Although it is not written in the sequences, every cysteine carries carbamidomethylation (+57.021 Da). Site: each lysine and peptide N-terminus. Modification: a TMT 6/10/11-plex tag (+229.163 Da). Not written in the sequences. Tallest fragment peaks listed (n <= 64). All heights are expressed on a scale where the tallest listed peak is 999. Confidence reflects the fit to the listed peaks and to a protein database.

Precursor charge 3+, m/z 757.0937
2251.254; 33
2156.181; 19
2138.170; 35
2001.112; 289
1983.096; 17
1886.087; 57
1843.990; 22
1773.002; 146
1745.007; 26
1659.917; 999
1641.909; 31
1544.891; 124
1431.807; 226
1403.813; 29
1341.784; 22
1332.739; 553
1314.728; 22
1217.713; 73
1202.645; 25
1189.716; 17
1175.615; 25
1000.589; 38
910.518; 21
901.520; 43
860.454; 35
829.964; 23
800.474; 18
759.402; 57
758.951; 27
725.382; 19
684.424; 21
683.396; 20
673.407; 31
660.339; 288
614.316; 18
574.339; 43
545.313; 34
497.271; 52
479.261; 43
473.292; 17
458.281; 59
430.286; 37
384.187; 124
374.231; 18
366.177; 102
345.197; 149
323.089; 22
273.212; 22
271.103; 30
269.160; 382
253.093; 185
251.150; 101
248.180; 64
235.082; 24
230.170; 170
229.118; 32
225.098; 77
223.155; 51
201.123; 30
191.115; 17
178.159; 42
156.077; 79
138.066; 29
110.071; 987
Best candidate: DISDVTKDVIDILDHL - near certain
Mods: only the fixed ones | Chemical formula: C95[13C]8H171N21[15N]2O33 | Calculated mass: 2268.2619 Da | Share of listed intensity explained: 88% | Cleavages seen: 15 of 15 | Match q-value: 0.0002 | Taxon: Staphylococcus aureus
Assignments:
y2 269.160
y3 384.187
y4 497.271
y6 725.382
b1 345.197
b2 458.281
b3 545.313
b4 660.339
b5 759.402
b6 860.454
b7 1217.713
b8 1332.739
b9 1431.807
b10 1544.891
b11 1659.917
b12 1773.002
b13 1886.087
b14 2001.112
b15 2138.170
y2-H2O 251.150
y3-H2O 366.177
y4-H2O 479.261
b8-H2O 1314.728
b11-H2O 1641.909
b14-H2O 1983.096
a2 430.286
a7 1189.716
a9 1403.813
a12 1745.007
int IS 201.123
int DH-CO 225.098
int ID 229.118
int DH 253.093
int KD 473.292
int TKD 574.339
int DVTK 673.407
imm. H 110.071
tag ion 230.170

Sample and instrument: The sample comes from Staphylococcus aureus. Sample details: tmt mix: ticagrelor doses and temperatures (2D thermal proteome profiling). Protease: trypsin. The instrument in this experiment was Q Exactive.